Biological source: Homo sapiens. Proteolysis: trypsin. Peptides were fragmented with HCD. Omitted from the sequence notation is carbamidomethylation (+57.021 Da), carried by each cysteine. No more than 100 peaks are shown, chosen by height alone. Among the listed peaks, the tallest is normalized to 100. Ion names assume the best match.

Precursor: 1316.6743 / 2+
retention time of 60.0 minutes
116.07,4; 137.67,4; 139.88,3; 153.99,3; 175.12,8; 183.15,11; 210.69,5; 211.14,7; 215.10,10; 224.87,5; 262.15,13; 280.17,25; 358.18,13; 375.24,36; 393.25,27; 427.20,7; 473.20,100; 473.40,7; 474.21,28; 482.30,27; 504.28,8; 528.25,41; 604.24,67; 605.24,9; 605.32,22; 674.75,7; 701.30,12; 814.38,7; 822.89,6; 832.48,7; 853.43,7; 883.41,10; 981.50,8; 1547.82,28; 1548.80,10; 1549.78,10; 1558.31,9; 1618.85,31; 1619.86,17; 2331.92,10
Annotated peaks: 175.12 [y1+], 183.15 [int(PL-CO)], 211.14 [int(PL)], 215.10 [int(VD)], 262.15 [y2+], 358.18 [b3+], 375.24 [y3+], 473.20 [b4+], 474.21 [b4+ 13C], 482.30 [int(PLSIA)], 504.28 [y4+], 604.24 [b5+], 605.24 [b5+ 13C], 605.32 [y5+], 701.30 [b6+], 814.38 [b7+], 853.43 [y7+], 883.41 [b8-H2O+], 981.50 [y8+], 1547.82 [y13+], 1618.85 [y14+], 1619.86 [y14+ 13C]
Interpretation: [-17.0265]-QFVDMPLSIAPEQVLQTFTELSR
Estimated confidence: confident
Formula: C119H186N28O37S
Calculated monoisotopic mass: 2631.3254 Da
Explained intensity: 72%
Protein: Trehalase (TREH, O43280)
Residues: 53-75
Observed mass: 2631.334 Da
Stretches of unproven order: Q1-V3, S8-I9, P11-L15, T17-F18